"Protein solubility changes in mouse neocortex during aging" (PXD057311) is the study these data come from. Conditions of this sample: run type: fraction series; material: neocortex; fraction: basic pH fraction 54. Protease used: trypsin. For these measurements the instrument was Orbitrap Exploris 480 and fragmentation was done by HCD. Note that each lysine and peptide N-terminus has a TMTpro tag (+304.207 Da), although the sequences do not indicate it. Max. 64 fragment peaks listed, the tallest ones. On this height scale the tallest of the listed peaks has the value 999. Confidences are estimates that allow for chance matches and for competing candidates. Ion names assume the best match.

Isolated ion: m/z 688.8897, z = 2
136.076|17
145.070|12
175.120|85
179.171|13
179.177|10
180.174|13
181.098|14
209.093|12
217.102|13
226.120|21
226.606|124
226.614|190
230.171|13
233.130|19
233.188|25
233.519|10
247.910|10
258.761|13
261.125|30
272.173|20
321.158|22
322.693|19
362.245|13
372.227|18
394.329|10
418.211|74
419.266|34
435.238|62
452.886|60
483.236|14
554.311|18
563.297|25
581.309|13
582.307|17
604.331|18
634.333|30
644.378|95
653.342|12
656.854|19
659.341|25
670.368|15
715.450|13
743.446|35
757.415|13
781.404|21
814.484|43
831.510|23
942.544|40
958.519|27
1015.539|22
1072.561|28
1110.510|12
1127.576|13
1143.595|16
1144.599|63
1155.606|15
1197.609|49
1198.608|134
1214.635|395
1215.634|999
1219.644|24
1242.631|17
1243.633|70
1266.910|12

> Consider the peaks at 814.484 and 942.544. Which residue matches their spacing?
The match is glutamine (Q): gap 128.060, residue mass 128.059.

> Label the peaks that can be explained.
175.12 = y1 +R, 435.24 = y3 +PY, 563.30 = y4 +Q, 634.33 = y5 +A, 958.52 = y8 +PQV, 1015.54 = y9 +G, 362.25 = b1 +G, 419.27 = b2 +G, 644.38 = b4 +PQ, 743.45 = b5 +V, 814.48 = b6 +A, 942.54 = b7 +Q, 321.16 = y2-NH3, 418.21 = y3-NH3, 715.45 = a5, 136.08 = imm Y

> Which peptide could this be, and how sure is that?
- GGPQVAQPYR	0.99

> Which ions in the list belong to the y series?
y1, y3, y4, y5, y8 and y9.

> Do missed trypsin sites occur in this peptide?
None present.

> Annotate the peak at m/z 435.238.
Peak at m/z 435.238, assigned y3: the last 3 residues (PYR), charge 1+.

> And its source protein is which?
Amine oxidase (Aoc1l3, Q6WIZ7), residues 334 to 343.